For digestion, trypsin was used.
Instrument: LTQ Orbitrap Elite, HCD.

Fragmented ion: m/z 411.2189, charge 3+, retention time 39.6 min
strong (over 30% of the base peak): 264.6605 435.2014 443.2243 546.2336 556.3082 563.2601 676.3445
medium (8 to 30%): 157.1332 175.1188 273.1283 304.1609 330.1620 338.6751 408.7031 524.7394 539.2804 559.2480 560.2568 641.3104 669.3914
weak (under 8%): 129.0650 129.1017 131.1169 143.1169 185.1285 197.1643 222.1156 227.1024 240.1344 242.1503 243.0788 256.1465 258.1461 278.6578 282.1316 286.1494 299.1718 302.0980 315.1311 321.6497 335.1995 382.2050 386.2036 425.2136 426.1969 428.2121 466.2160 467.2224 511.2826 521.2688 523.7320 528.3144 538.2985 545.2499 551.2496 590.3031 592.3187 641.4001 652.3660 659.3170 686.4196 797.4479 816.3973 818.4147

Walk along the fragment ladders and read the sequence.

Given a precursor m/z of 411.2189 and a charge of 3+, the neutral mass equals 1230.635 Da.

y series, reading in from the C-terminus, initial value water plus a proton (19.018):
y1 175.1188: +156.1010 = R
y2 304.1609: +129.0421 = E
y3 435.2014: +131.0405 = M
y4 563.2601: +128.0587 = Q
y5 676.3445: +113.0844 = L/I
MH+ exceeds the last y ion by 555.30, corresponding to a gap of unknown composition

b series (read from the N-terminus; start 1.007, a proton):
b2 258.1461: +257.1388 = a gap that may be E + K, or R + T (this step gives no order)
b3 386.2036: +128.0575 = Q
b4 443.2243: +57.0207 = G
b5 556.3082: +113.0839 = L/I
b6 669.3914: +113.0832 = L/I
b7 797.4479: +128.0565 = Q
Difference between MH+ less water and the last b ion: 416.18 = a gap of unknown composition

That gives {257.1388}QGLLQMER; these steps do not settle the rest. Each L may be isoleucine.

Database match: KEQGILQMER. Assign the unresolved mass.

- KE: calculated 257.138, observed 257.1388
The peptide's calculated mass is 1230.639 Da.

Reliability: confident, 99%
Explained peaks:
ion	m/z
y1	175.1188
b4²⁺	222.1156
b2-H2O	240.1344
LQ internal	242.1503
b2	258.1461
y4-H2O²⁺	273.1283
b5²⁺	278.6578
y4²⁺	282.1316
y2-H2O	286.1494
QGI internal	299.1718
y2	304.1609
EQG internal	315.1311
y5-NH3²⁺	330.1620
b6²⁺	335.1995
y5²⁺	338.6751
b3	386.2036
b4-H2O	425.2136
b4-NH3	426.1969
EQGI internal	428.2121
y3	435.2014
b4	443.2243
a5	528.3144
b5-H2O	538.2985
b5-NH3	539.2804
y4-H2O	545.2499
y4-NH3	546.2336
b5	556.3082
y4	563.2601
a6	641.4001
b6-NH3	652.3660
y5-NH3	659.3170
b6	669.3914
y5	676.3445
b7	797.4479